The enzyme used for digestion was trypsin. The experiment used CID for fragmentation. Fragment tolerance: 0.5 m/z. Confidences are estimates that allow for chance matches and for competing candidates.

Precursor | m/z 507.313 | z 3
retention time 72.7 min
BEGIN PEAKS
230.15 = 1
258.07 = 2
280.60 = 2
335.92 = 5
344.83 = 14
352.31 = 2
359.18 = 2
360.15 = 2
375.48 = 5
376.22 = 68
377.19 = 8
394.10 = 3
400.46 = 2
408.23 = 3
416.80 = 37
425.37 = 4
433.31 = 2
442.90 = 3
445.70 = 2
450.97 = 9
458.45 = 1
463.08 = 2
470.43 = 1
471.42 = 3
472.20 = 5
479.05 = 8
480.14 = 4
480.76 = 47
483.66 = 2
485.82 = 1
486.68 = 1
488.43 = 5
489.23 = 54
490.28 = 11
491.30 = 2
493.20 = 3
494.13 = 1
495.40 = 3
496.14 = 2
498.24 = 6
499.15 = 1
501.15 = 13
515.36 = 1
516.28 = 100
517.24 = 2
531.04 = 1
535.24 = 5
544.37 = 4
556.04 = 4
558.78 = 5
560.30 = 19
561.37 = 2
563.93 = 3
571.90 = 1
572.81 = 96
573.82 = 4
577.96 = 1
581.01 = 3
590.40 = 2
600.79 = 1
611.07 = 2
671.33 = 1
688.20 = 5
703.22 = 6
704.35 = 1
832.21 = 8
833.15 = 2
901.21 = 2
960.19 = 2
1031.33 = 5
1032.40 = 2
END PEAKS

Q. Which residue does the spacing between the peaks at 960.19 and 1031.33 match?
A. The interval measures 71.14 and matches alanine (A), residue mass 71.04.

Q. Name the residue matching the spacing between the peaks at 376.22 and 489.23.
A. Delta = 113.01; match: leucine or isoleucine (L/I) (residue mass 113.08).

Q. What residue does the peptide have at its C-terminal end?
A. Lysine [K].

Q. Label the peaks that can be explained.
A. 376.22 [y1 +K(tmt)], 489.23 [y2 +I], 560.30 [y3 +A], 688.20 [y4 +Q], 344.83 [y4²⁺], 556.04 [b3 +(tmt)-VLN], 703.22 [b4 +F], 832.21 [b5 +E], 416.80 [b5²⁺], 960.19 [b6 +Q], 480.76 [b6²⁺], 1031.33 [b7 +A], 516.28 [b7²⁺], 572.81 [b8²⁺ +I], 501.15 [parent-H2O³⁺], 377.19 [y1 isotope], 490.28 [y2 isotope], 561.37 [y3 isotope], 704.35 [b4 isotope], 833.15 [b5 isotope], 1032.40 [b7 isotope]

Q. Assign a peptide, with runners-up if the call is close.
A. (tmt)-VLNFEQAIK(tmt), probability 0.99

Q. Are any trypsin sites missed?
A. It has none.

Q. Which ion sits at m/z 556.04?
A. m/z 556.04 is b3: the first 3 residues (VLN), charge 1+.

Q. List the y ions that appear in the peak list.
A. y1, y2, y3 and y4.